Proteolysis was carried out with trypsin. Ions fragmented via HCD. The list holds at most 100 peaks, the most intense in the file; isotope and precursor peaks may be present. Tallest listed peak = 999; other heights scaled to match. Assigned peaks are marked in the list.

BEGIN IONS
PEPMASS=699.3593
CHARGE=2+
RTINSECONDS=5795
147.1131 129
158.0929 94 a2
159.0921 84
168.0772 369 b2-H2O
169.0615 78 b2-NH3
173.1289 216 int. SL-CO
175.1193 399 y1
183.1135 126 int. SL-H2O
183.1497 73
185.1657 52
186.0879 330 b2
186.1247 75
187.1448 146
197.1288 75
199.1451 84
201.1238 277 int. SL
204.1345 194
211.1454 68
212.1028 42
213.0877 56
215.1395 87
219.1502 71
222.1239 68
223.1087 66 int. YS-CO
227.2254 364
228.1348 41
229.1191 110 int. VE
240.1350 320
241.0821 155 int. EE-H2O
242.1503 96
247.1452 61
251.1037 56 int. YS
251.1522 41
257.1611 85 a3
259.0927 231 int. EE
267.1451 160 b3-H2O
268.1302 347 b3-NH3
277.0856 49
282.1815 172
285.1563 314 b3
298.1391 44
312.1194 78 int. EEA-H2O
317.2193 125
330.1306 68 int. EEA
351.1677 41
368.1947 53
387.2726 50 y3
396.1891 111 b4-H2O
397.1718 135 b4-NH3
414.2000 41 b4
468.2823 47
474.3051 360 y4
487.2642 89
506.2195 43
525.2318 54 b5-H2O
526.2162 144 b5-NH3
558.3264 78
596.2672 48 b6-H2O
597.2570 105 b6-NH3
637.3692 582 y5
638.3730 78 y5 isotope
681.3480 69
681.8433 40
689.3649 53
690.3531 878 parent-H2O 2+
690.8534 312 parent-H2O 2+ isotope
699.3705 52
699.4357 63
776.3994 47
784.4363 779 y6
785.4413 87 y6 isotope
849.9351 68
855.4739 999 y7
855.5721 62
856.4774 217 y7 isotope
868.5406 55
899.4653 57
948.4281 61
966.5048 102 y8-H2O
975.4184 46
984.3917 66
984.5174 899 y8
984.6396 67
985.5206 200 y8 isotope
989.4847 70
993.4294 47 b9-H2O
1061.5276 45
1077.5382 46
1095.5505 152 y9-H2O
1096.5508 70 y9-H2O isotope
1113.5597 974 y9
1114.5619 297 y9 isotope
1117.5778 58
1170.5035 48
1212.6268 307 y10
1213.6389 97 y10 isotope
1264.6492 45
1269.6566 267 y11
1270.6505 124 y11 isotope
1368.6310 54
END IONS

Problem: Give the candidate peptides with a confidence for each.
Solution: QGVEEAFYSLVR
Confidence: very strong

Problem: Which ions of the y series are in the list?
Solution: y1, y3, y4, y5, y6, y7, y8, y9, y10 and y11.

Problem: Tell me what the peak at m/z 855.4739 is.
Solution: Identity of m/z 855.4739: y7 - the last 7 residues (AFYSLVR), charge 1+.

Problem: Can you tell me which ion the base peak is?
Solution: The peak at m/z 855.4739 comes from y7, that is, the last 7 residues (AFYSLVR), charge 1+.